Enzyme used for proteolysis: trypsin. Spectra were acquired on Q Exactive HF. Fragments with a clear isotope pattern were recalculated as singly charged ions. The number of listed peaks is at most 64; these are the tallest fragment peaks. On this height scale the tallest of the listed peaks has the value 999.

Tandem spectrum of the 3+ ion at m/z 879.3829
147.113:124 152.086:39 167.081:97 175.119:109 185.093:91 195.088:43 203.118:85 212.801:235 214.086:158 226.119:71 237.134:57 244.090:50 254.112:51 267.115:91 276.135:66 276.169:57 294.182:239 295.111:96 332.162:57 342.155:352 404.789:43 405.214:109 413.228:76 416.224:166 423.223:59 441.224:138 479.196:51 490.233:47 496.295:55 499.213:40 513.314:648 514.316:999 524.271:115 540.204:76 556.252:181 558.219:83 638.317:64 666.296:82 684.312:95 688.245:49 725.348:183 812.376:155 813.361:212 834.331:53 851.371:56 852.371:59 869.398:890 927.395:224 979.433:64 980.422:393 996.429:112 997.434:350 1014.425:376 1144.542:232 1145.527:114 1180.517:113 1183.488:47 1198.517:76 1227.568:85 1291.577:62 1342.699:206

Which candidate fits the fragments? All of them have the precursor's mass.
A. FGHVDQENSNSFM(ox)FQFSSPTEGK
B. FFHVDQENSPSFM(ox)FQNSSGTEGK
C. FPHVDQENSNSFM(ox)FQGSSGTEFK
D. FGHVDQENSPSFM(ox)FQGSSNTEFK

Chosen: D (FGHVDQENSPSFM(ox)FQGSSNTEFK).

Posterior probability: 99%
What each peak is: y8 at 869.40; y9-NH3 at 980.42; b9 at 1014.43; b3 at 342.16; y2 at 294.18; y10 at 1144.54; b8 at 927.40; b7 at 813.36; y6 at 725.35; b5 at 556.25; y7 at 812.38; b4 at 441.22; y1 at 147.11; y4 at 524.27; b11-H2O at 1180.52; b9-H2O at 996.43; y3-H2O at 405.21; SP-H2O internal at 167.08; FM(ox) internal at 295.11; b6 at 684.31; FM(ox)-CO internal at 267.12; SP internal at 185.09; y11-CH4SO at 1227.57; b6-H2O at 666.30; b11 at 1198.52; a4 at 413.23; FQ internal at 276.14; y5 at 638.32; y9-H2O at 979.43; y11 at 1291.58; y3 at 423.22; y8-NH3 at 852.37; HV internal at 237.13; y2-H2O at 276.17; PSF internal at 332.16; PSFM(ox) internal at 479.20; y9-H2O++ at 490.23; GH internal at 195.09; b9-NH3++ at 499.21